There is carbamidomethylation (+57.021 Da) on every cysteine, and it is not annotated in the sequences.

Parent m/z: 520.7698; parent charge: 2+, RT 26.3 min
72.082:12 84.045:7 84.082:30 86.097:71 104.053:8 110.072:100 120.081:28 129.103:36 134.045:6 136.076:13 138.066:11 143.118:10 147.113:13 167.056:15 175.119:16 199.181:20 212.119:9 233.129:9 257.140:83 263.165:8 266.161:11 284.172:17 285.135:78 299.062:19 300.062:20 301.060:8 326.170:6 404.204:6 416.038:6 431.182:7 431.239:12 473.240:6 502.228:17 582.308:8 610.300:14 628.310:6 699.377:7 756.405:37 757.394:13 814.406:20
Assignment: HFPLDFHK
Probability correct: 98%
PTMs: none | Chemical formula: C51H69N13O11 | Calculated monoisotopic mass: 1039.5240 Da | Mass error: +1.1 ppm | Share of listed intensity explained: 67% | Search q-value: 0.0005 | Source protein: Lipoprotein (MXAN_4966, Q1D2K1) | Protein positions: 243-250 | Species: Myxococcus xanthus
Assigned peaks: 84.082 is immonium K-NH3, 86.097 is immonium L/I, 110.072 is immonium H, 120.081 is immonium F, 129.103 is y1-H2O, 147.113 is y1, 257.140 is a2, 266.161 is y2-H2O, 284.172 is y2, 285.135 is b2, 326.170 is int(PLD), 431.239 is y3, 473.240 is int(FPLD), 582.308 is a5, 610.300 is b5, 756.405 is y6

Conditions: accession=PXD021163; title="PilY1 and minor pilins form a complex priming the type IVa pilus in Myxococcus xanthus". Sample organism: Myxococcus xanthus DK 1622. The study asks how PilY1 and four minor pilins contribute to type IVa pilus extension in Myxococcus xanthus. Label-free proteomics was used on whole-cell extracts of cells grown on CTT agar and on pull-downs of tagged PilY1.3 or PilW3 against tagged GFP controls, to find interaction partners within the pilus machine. Recorded for this sample: strain: DK1622 derivative. The digest was prepared with trypsin. Instrument for these spectra: Q Exactive.